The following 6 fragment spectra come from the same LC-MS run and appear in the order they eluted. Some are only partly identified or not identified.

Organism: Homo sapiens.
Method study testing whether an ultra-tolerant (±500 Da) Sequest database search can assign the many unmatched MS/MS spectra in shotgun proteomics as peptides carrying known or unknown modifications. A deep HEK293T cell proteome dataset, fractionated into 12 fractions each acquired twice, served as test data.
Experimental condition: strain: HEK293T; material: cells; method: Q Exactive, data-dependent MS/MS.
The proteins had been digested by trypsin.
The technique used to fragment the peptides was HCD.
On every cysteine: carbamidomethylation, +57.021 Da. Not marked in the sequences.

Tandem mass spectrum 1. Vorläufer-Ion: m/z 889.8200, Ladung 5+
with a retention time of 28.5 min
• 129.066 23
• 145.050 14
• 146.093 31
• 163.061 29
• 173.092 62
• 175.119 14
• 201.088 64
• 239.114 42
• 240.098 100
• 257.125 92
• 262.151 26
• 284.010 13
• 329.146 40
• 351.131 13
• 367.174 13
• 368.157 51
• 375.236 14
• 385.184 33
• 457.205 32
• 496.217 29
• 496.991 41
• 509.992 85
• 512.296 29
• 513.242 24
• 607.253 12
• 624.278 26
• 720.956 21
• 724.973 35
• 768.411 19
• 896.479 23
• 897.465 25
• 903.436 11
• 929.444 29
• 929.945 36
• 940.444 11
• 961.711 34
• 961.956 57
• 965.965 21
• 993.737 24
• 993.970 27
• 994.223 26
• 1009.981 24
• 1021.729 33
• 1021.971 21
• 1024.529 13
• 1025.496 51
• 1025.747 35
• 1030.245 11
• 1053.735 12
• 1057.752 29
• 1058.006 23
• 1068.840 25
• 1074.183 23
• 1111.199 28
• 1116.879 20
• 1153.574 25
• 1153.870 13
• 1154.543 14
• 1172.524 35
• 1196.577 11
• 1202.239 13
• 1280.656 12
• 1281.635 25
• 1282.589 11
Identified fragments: 173.092 (a2), 175.119 (y1), 201.088 (b2), 262.151 (y2), 329.146 (b3), 375.236 (y3), 385.184 (int. QQQ), 457.205 (b4), 512.296 (y4), 513.242 (int. QQQQ), 768.411 (y6), 896.479 (y7), 903.436 (y21(3+)), 1024.529 (y8), 1025.496 (y16(2+)), 1074.183 (y25(3+)), 1153.574 (y9), 1202.239 (y28(3+)), 1281.635 (y10)
Possible sequences:
#1 AEQQQQQQQQQQQQHQHQQQQQQQQQQ(deam)QQQQHLSR (prob. 65%)
#2 AEQQQQQQQQQQQQHQHQQQQQQQQQ(deam)QQQQQHLSR (prob. 5%)
#3 other (prob. 30%)

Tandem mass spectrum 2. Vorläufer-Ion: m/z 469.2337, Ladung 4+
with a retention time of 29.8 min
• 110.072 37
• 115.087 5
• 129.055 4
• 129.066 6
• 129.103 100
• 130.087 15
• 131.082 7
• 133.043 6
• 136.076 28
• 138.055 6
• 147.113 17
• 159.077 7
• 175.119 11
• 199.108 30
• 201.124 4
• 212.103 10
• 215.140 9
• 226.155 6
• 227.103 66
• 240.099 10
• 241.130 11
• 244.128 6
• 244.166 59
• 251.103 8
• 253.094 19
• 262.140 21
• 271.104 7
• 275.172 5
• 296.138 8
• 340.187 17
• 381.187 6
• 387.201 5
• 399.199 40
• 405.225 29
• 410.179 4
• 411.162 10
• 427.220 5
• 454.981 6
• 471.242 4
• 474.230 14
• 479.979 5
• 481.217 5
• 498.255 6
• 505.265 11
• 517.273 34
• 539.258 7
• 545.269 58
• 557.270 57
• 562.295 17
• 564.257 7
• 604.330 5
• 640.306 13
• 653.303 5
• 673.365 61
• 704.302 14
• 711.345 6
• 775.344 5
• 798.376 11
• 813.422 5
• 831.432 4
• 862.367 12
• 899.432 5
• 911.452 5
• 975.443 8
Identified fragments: 110.072 (imm H), 129.103 (y1-H2O), 130.087 (y1-NH3), 147.113 (y1), 241.130 (b2-NH3), 244.128 (y2-H2O), 262.140 (y2), 296.138 (int. SAH), 340.187 (int. PEI), 381.187 (y3-H2O), 387.201 (b3), 399.199 (y3), 411.162 (int. SAHD), 427.220 (int. PEIS), 474.230 (b4), 498.255 (b9-NH3(2+)), 517.273 (a5), 539.258 (y5-H2O), 545.269 (b5), 557.270 (y5), 640.306 (y6-CH4SO), 673.365 (b6), 704.302 (y6), 711.345 (y7-CH4SO), 775.344 (y7), 798.376 (b15-NH3(2+)), 862.367 (y8)
Possible sequences:
#1 TRESAKPEISAM(ox)SAHDK (prob. 99%)

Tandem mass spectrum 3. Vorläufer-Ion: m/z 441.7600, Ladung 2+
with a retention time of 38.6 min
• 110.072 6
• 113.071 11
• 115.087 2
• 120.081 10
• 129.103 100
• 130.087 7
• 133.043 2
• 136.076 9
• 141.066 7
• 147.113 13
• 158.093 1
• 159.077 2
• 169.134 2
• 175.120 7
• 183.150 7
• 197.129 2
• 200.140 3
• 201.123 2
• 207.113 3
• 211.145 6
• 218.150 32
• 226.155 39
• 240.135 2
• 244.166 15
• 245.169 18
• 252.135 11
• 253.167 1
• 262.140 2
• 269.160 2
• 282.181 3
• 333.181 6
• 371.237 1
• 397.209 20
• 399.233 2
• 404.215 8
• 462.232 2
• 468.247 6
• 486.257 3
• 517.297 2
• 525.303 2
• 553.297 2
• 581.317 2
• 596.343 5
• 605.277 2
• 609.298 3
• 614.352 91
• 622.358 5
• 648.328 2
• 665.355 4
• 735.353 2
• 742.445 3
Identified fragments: 113.071 (a1), 129.103 (y1-H2O), 130.087 (y1-NH3), 141.066 (b1), 147.113 (y1), 183.150 (int. PI-CO), 200.140 (y2-H2O), 201.123 (y2-NH3), 211.145 (int. PI), 218.150 (y2), 226.155 (int. KP), 252.135 (b2-NH3), 269.160 (b2), 282.181 (int. PIA), 333.181 (y3), 397.209 (int. PIAD), 404.215 (y4), 468.247 (int. PIADA), 517.297 (y5), 596.343 (y6-H2O), 614.352 (y6), 648.328 (b6-NH3), 665.355 (b6), 742.445 (y7)
Possible sequences:
#1 (carb)-PKPIADAK (prob. 90%)

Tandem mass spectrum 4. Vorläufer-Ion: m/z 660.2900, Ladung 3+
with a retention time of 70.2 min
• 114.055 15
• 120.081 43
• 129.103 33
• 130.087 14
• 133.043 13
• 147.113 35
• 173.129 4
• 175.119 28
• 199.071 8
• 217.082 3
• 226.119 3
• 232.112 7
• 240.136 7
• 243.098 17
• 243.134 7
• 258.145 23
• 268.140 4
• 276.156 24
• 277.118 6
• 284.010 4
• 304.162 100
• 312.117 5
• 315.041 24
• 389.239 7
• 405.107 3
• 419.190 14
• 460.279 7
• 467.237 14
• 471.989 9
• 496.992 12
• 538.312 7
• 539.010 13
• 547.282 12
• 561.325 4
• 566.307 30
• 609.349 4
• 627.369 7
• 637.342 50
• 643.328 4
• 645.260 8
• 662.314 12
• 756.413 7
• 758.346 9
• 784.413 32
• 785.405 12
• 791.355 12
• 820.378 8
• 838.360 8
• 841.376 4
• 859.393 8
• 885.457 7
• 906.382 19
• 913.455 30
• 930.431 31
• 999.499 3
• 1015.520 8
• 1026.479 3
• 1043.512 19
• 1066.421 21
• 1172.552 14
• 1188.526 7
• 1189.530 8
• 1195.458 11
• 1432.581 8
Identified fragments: 120.081 (imm F), 133.043 (imm C(cam)), 175.119 (y1), 268.140 (b2), 277.118 (int. FE), 304.162 (y2), 405.107 (int. ECD), 419.190 (y3), 467.237 (b4), 538.312 (a5), 547.282 (y4), 566.307 (b5), 609.349 (a6), 637.342 (b6), 662.314 (y5), 756.413 (a7), 784.413 (b7), 791.355 (y6), 838.360 (b14(2+)), 885.457 (a8), 906.382 (y7), 913.455 (b8), 1066.421 (y8), 1195.458 (y9), 1432.581 (b12)
Possible sequences:
#1 (pyro)-QRAQVAFECDEDKDER (prob. 99%)

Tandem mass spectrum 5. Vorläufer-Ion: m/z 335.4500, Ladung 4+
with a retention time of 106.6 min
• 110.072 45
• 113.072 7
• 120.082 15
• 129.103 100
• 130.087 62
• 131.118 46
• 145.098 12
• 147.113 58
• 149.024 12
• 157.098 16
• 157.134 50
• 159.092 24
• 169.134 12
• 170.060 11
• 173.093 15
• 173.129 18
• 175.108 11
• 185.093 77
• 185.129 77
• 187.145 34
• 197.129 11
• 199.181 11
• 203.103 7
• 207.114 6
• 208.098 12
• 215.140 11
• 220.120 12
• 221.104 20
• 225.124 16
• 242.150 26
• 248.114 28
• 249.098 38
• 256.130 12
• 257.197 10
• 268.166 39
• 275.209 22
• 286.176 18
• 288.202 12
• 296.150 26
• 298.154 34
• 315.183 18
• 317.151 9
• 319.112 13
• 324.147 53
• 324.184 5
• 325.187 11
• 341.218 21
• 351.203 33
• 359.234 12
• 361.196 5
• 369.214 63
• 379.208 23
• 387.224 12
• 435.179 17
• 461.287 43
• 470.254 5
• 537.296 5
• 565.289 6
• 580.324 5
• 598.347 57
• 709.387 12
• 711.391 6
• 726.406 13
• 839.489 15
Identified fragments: 110.072 (imm H), 129.103 (y1-H2O), 130.087 (y1-NH3), 147.113 (y1), 157.134 (a2), 159.092 (imm W), 185.129 (b2), 257.197 (y2-H2O), 268.166 (b3-H2O), 275.209 (y2), 286.176 (b3), 369.214 (b4-H2O), 379.208 (int. LQH), 387.224 (b4), 461.287 (y3), 565.289 (int. LQHW), 598.347 (y4), 726.406 (y5), 839.489 (y6)
Possible sequences:
#1 LATTILQHWKK (prob. 90%)

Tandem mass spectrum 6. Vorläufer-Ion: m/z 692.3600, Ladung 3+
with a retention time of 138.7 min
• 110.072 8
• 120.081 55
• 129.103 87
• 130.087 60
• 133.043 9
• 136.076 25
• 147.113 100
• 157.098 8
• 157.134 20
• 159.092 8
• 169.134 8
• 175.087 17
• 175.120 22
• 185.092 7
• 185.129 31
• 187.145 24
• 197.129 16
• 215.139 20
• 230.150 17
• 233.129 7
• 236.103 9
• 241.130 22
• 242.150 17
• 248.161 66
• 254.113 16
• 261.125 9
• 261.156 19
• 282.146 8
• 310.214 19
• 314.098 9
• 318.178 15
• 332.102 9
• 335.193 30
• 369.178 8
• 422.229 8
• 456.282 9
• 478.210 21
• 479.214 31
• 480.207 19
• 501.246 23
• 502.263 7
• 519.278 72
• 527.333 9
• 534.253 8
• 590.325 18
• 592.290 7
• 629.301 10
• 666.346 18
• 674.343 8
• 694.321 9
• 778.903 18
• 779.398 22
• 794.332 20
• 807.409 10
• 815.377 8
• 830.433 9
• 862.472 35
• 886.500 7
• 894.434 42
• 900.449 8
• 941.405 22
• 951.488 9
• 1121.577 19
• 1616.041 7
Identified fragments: 120.081 (imm F), 129.103 (y1-H2O), 130.087 (y1-NH3), 147.113 (y1), 157.098 (int. PS-CO), 169.134 (int. PV-CO), 185.092 (int. PS), 197.129 (int. PV), 230.150 (y2-H2O), 241.130 (b2-NH3), 248.161 (y2), 335.193 (y3), 422.229 (y4), 501.246 (b4), 519.278 (y5), 629.301 (b6), 666.346 (y6), 778.903 (b13(2+)), 779.398 (b13(2+) isotope), 815.377 (b7), 862.472 (y8)
Possible sequences:
#1 TRNEGAWLREPVFPSSTK (prob. 99%)